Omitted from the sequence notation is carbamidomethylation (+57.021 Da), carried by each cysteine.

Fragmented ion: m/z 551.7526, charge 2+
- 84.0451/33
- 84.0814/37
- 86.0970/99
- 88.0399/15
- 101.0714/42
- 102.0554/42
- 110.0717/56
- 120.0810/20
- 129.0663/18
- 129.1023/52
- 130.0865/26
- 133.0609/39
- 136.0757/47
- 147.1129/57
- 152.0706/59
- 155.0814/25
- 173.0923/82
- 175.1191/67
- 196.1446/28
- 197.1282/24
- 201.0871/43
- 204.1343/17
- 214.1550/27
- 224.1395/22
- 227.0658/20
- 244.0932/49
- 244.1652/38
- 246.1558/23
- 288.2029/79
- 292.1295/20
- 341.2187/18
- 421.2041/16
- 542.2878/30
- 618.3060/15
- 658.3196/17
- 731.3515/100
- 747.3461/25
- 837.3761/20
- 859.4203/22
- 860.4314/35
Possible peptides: {"DQQPACN(+0.98)LR": "confident"}
PTMs: deamidation on N7 | Elemental formula: C43H71N15O17S | Calculated mass: 1101.4873 Da | Error: +3.0 ppm | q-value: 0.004 | Source protein: Uncharacterized protein (C48E7.1, O02082) | Organism: Caenorhabditis elegans | Residues the ladder does not order: D1-Q2, P4-N7
Peak identities: 84.0451 = imm Q-17; 86.0970 = imm L/I; 88.0399 = a(1); 101.0714 = imm Q; 175.1191 = y(1); 227.0658 = b(2)-17; 244.0932 = b(2); 288.2029 = y(2); 731.3515 = y(6)

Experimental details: Organisms in this study: Caenorhabditis elegans and Homo sapiens. Digestion was done with trypsin. Spectra from Q Exactive HF, fragmentation method HCD.